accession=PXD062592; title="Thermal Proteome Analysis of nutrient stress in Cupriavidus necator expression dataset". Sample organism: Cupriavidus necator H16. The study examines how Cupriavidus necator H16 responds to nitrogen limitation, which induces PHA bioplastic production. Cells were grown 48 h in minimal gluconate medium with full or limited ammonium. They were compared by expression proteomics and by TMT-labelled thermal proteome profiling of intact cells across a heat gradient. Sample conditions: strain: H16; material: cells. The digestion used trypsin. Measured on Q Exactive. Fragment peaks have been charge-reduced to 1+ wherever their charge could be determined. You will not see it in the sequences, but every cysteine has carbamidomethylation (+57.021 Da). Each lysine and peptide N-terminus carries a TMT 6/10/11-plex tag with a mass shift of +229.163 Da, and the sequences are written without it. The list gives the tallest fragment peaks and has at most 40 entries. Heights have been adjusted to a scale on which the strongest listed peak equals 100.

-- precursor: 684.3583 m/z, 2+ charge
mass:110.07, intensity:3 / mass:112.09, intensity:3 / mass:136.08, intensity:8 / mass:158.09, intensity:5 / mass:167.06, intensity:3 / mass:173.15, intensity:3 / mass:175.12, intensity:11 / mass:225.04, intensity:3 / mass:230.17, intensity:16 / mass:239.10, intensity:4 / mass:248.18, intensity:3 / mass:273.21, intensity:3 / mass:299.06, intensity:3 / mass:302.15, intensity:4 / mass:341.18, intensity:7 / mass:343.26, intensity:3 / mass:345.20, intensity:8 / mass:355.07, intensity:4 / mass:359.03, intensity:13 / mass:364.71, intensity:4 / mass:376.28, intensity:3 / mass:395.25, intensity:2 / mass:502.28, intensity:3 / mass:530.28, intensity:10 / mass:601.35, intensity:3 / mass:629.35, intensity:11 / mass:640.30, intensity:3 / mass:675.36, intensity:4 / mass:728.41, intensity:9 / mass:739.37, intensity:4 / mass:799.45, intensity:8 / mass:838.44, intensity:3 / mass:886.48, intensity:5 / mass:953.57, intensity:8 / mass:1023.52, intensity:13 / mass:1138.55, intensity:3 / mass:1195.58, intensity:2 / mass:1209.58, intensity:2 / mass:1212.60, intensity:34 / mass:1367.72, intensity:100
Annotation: 112.09 imm. R-NH3, 136.08 imm. Y, 158.09 y1-NH3+, 175.12 y1+, 230.17 intact tag, 302.15 y3-NH3+, 345.20 b1+, 502.28 a3+, 530.28 b3+, 601.35 a4+, 629.35 b4+, 640.30 y6+, 675.36 precursor-H2O++, 728.41 b5+, 739.37 y7+, 799.45 b6+, 838.44 y8+, 886.48 b7+, 1023.52 y10+, 1367.72 precursor+
Possible sequences:
1. DGQVVASYGSR, probability 99%
Modifications: only the fixed ones | Chemical formula: C55[13C]4H95N16[15N]O20 | Precursor mass error: -1.7 ppm | Explained intensity: 68% | Cleavages seen: 7 of 10 | Protein: Glutathione peroxidase (H16_A0065, Q0KFK4) | Residues: 172-182 | Protein's organism: Cupriavidus necator | Neutral mass: 1366.702 Da | Order taken from the database: G2-Q3, Y8-S10